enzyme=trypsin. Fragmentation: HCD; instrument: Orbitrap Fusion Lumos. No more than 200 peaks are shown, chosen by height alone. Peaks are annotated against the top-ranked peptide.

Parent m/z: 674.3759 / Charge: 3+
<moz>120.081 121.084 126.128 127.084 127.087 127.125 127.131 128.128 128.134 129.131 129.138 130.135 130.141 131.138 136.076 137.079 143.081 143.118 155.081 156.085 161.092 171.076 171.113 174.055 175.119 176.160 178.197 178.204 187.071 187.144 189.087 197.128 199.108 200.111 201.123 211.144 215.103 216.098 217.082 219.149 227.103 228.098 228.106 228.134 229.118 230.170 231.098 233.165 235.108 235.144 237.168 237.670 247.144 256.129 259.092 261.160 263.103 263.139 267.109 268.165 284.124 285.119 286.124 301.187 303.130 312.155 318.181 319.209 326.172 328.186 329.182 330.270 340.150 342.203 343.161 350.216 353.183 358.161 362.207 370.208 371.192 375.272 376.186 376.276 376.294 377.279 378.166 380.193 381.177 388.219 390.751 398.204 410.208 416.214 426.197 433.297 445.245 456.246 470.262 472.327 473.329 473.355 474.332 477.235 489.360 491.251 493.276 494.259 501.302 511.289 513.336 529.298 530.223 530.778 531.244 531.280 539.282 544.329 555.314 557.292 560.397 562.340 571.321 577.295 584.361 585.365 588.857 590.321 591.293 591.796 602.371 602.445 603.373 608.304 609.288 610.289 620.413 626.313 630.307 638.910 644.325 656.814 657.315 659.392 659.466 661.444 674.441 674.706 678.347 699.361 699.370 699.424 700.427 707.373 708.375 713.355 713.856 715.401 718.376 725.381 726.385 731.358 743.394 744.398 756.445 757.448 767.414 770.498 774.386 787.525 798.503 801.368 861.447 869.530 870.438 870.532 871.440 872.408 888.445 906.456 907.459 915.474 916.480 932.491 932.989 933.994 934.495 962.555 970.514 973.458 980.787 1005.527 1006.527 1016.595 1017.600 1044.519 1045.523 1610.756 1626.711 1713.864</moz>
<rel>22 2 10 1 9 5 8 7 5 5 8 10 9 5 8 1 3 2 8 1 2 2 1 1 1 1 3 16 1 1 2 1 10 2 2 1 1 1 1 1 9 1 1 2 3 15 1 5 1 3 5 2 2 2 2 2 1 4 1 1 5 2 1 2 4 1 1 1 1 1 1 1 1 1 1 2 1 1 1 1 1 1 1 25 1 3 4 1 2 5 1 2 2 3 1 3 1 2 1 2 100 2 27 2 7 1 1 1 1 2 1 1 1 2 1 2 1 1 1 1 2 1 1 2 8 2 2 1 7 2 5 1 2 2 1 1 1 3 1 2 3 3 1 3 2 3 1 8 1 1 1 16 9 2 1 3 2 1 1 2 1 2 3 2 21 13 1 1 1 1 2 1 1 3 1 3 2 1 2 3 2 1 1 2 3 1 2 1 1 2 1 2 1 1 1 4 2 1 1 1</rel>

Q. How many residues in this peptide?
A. The peptide has 17 residues.

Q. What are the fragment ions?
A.
F immonium: 120.08
F immonium M+1: 121.08
reporter ion: 126.13
int GP-CO: 127.09
reporter ion: 127.13
reporter ion: 127.13
reporter ion: 128.13
reporter ion: 128.13
reporter ion: 129.13
reporter ion: 129.14
reporter ion: 130.14
reporter ion: 130.14
reporter ion: 131.14
Y immonium: 136.08
Y immonium M+1: 137.08
int GI-CO: 143.12
int GP: 155.08
int GP M+1: 156.09
a2: 161.09
b2-H2O: 171.08
int GI: 171.11
b2: 189.09
int PE-CO: 199.11
int PE-CO M+1: 200.11
int LD-CO: 201.12
int DV: 215.10
int TGG: 216.10
int VF-CO: 219.15
int PE: 227.10
b3-H2O: 228.10
int PE M+1: 228.11
int GGI: 228.13
int LD: 229.12
whole tag: 230.17
int FL-CO: 233.17
int VY-CO: 235.14
y2++: 237.17
y2++ M+1: 237.67
int VF: 247.14
int FL: 261.16
int VY: 263.14
int LGP: 268.17
int GPE: 284.12
b4-H2O: 285.12
b4: 303.13
int FLG: 318.18
int LDV: 328.19
int TGGI: 329.18
int ILD: 342.20
y4++: 350.22
int VYV: 362.21
y1: 376.28
y1 M+1: 377.28
int DVY: 378.17
int GPEP: 381.18
a5: 388.22
b5-H2O: 398.20
int YVF: 410.21
b5: 416.21
y2: 473.33
y2 M+1: 474.33
int DVYV: 477.24
int LDVY: 491.25
a6: 501.30
b6-H2O: 511.29
b6: 529.30
y3-H2O: 584.36
y3-H2O M+1: 585.37
y3: 602.37
y3 M+1: 603.37
b7-H2O: 626.31
b7: 644.33
y4: 699.42
y4 M+1: 700.43
a8: 715.40
b8-H2O: 725.38
b8-H2O M+1: 726.39
b8: 743.39
b8 M+1: 744.40
y5: 756.45
y5 M+1: 757.45
y6: 869.53
y6 M+1: 870.53
b9-H2O: 888.45
b9: 906.46
b9 M+1: 907.46
b10: 1005.53
b10 M+1: 1006.53
y7: 1016.60
y7 M+1: 1017.60

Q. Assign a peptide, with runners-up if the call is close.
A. STGGILDVYVFLGPEPK[+229.1629] (prob. 99%)

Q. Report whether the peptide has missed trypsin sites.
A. It has none.

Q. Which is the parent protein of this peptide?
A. Lysosomal alpha-glucosidase (Gaa, P70699), residues 332 to 348.

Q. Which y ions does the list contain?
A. y1, y2, y3, y4, y5, y6 and y7.